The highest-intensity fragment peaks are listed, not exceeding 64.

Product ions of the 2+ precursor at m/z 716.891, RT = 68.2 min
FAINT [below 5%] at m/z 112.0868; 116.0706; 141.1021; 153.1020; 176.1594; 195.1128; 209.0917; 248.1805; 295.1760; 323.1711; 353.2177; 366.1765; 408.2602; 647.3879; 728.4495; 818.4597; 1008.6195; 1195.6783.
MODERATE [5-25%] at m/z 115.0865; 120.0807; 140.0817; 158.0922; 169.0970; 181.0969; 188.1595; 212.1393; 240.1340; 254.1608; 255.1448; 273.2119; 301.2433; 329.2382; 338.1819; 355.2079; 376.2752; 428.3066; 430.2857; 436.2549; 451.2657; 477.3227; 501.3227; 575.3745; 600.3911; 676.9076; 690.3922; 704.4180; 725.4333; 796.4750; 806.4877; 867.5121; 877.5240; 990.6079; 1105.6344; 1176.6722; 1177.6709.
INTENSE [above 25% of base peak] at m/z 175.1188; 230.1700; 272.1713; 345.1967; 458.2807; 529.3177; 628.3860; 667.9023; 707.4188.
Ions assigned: 112.0868 = imm. R-NH3, 141.1021 = internal-PA-CO, 158.0922 = y1-NH3, 169.0970 = internal-PA, 175.1188 = y1, 230.1700 = cleaved tag, 240.1340 = internal-PAA, 254.1608 = y2-H2O, 255.1448 = y2-NH3, 272.1713 = y2, 345.1967 = b1, 353.2177 = internal-PAAL, 355.2079 = y3-H3PO4, 430.2857 = a2, 458.2807 = b2, 501.3227 = a3, 529.3177 = b3, 600.3911 = a4, 628.3860 = b4, 667.9023 = parent-H3PO4²⁺, 725.4333 = b5, 796.4750 = b6, 806.4877 = y8-H3PO4, 867.5121 = b7, 877.5240 = y9-H3PO4, 990.6079 = y10-H3PO4
ID: [TMT6plex]-DLAVPAALT[Phospho]PR
Certainty: 0.99
Mods: a TMT 6/10/11-plex tag on the N-terminus and phosphorylation on T9 | Molecular formula: C58[13C]4H107N15[15N]O20P | Share of listed intensity explained: 68% | Bonds covered: 9 of 10 | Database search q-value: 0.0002 | Protein match: Nuclear pore membrane glycoprotein 210 (NUP210, Q8TEM1) | Location: 1836-1846 | Organism: Homo sapiens | Precursor neutral mass: 1431.767 Da | Order not shown by the fragments: L8-T9

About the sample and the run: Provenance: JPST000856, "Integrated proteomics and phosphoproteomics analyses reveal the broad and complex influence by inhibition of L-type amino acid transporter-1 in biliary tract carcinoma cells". Origin (species): Homo sapiens. Conditions of this sample: strain: KKU-100; material: biliary tract cancer cells; extract: IMAC phosphopeptide enrichment. Cleavage enzyme: trypsin. Instrument = Q Exactive.